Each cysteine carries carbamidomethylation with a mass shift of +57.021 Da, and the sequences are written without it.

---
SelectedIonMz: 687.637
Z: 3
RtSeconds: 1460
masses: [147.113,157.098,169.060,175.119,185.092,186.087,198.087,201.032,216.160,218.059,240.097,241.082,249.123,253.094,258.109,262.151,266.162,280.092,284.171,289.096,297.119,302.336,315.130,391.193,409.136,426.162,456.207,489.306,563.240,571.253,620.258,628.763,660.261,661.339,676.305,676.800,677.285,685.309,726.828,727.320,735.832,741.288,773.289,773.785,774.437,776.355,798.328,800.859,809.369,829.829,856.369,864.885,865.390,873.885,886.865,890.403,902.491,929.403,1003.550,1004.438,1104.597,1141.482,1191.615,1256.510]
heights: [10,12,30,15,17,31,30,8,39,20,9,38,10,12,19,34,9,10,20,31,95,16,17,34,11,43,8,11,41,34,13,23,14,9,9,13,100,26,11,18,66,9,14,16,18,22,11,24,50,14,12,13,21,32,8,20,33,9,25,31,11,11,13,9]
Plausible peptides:
1. EGQEFTLDHNNVNGDESR, high, 99%
PTMs: none
Elemental formula: C83H125N27O35
Backbone bonds with an ion: 14 of 17
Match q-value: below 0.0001
Neutral mass: 2059.889 Da
Order taken from the database: E1-Q3, G14-D15
Assigned peaks: 169.060 -> b2-H2O, 175.119 -> y1, 186.087 -> int GQ, 240.097 -> int QE-H2O, 249.123 -> int FT, 253.094 -> int DH, 258.109 -> int QE, 262.151 -> y2, 297.119 -> b3-H2O, 315.130 -> b3, 391.193 -> y3, 426.162 -> b4-H2O, 563.240 -> y5, 571.253 -> y10 2+, 620.258 -> y11-NH3 2+, 628.763 -> y11 2+, 660.261 -> y6-NH3, 676.305 -> y12-H2O 2+, 676.800 -> y12-NH3 2+, 677.285 -> y6, 685.309 -> y12 2+, 726.828 -> y13-H2O 2+, 727.320 -> y13-NH3 2+, 735.832 -> y13 2+, 776.355 -> y7, 800.859 -> y14-NH3 2+, 809.369 -> y14 2+, 864.885 -> y15-H2O 2+, 865.390 -> y15-H2O 2+ 13C, 873.885 -> y15 2+, 890.403 -> y8, 929.403 -> y16-NH3 2+, 1004.438 -> y9, 1141.482 -> y10, 1256.510 -> y11

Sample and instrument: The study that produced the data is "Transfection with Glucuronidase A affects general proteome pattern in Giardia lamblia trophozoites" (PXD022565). The origin of the sample is Giardia duodenalis assemblage B. Experimental condition: strain: WBC6; material: trophozoites; genotype: wild type (untransfected); medium: modified TYI-S-33. Digestion of the proteins employed trypsin. Which instrument and fragmentation? Q Exactive HF and HCD.